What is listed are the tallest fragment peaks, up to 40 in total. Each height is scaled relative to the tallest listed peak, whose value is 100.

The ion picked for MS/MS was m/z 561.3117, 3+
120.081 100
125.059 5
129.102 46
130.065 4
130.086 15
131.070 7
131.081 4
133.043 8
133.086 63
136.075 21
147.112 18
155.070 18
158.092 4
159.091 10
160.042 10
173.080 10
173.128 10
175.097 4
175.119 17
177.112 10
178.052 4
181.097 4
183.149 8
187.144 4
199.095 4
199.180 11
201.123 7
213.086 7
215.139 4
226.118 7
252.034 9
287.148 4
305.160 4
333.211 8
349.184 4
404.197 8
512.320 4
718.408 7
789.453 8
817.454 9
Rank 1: LREIFSAFGNTLSVK (90%)
Chemical formula: C77H124N20O22 | Calculated monoisotopic mass: 1680.9199 Da | Precursor mass error: -3.9 ppm | Explained intensity: 41% | Backbone bonds with an ion: 5 of 14 | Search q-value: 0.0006
Explained peaks: 120.081: imm. F, 129.102: y1-H2O, 130.086: y1-NH3, 147.112: y1, 215.139: y4-NH3(2+), 333.211: y3, 512.320: b4, 718.408: y7, 817.454: b7

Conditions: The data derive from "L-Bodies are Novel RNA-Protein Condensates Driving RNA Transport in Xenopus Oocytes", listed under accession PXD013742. The specimen is from Xenopus laevis. Digestion: trypsin. Spectra from Q Exactive.